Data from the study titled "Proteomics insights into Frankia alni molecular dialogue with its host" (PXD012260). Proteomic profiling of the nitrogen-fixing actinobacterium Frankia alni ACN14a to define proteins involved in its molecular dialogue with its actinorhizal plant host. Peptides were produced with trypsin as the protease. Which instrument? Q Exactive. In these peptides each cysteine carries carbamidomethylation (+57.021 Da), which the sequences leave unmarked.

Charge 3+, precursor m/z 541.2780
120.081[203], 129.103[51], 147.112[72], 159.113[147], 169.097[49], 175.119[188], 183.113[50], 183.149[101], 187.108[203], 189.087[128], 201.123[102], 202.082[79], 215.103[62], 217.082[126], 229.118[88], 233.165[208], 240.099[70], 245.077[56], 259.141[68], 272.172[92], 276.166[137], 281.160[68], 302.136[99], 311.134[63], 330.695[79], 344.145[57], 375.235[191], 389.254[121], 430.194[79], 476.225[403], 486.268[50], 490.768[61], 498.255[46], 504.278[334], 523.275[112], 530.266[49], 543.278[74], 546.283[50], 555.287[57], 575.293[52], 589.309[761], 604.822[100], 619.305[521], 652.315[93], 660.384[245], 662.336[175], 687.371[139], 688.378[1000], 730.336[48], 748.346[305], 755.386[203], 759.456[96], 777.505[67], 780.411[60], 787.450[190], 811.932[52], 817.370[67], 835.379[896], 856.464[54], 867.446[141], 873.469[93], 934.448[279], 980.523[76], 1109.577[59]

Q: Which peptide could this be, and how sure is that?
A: GRFDLVVSEDEVTR
Confidence: confident

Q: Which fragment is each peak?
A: 688.378 (b6), 835.379 (y7), 589.309 (b5), 619.305 (y5), 476.225 (b4), 504.278 (y4), 748.346 (y6), 934.448 (y8), 660.384 (a6), 120.081 (imm. F), 187.108 (int VS), 375.235 (y3), 787.450 (b7), 175.119 (y1), 159.113 (int VS-CO), 276.166 (y2), 189.087 (int SE-CO), 217.082 (int SE), 201.123 (int VT), 759.456 (a7), 229.118 (int DL), 259.141 (y2-NH3), 817.370 (y7-H2O), 344.145 (int DEV), 245.077 (int ED), 856.464 (b8-H2O), 183.113 (int VT-H2O), 486.268 (y4-H2O), 169.097 (int VS-H2O), 730.336 (y6-H2O)

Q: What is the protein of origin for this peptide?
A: Proteasome accessory factor PafA2 (FRAAL2870, Q0RLU0), residues 400 to 413.

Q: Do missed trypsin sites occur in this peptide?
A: Number missed: 1, directly after R2.